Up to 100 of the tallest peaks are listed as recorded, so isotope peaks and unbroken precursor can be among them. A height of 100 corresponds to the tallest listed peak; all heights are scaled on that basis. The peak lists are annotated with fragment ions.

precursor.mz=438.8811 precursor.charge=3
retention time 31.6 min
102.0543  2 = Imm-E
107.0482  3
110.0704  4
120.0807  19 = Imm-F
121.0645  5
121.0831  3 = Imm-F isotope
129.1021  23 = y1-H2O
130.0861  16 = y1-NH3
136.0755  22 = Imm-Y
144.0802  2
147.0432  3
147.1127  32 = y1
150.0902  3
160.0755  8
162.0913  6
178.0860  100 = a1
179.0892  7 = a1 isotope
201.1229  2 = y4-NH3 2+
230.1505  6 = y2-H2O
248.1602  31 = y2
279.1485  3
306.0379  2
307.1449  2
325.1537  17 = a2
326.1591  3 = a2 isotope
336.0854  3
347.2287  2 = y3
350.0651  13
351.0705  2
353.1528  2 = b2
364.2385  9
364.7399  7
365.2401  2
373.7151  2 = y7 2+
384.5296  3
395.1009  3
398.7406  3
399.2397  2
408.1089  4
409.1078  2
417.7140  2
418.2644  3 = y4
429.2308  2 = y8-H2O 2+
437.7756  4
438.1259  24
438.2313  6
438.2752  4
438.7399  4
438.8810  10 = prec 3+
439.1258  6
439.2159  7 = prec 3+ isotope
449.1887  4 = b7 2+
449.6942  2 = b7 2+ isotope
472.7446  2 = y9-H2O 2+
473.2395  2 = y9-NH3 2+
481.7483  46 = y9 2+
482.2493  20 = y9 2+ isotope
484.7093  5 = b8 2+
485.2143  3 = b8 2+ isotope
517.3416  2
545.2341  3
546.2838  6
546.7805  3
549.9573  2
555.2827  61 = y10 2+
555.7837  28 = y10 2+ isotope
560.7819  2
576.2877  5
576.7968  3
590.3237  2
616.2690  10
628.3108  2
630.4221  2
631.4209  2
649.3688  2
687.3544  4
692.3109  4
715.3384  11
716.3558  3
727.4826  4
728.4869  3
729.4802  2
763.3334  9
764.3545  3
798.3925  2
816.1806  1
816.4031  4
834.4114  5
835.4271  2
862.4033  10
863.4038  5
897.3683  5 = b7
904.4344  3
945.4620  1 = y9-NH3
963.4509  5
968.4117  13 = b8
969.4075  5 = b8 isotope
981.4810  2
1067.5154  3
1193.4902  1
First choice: [Acetyl]-YFSERGDAVTK
Assignment confidence: 0.99
Modifications: acetylation on the N-terminus; Calculated monoisotopic mass: 1313.6252 Da; Precursor mass error: -2.8 ppm; Matched intensity: 65%

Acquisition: The sample was taken from Homo sapiens. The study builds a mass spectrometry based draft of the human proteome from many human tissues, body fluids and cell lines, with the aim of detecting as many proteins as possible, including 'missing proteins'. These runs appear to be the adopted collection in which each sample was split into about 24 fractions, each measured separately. Digestion was done with trypsin. Fragmentation method: HCD.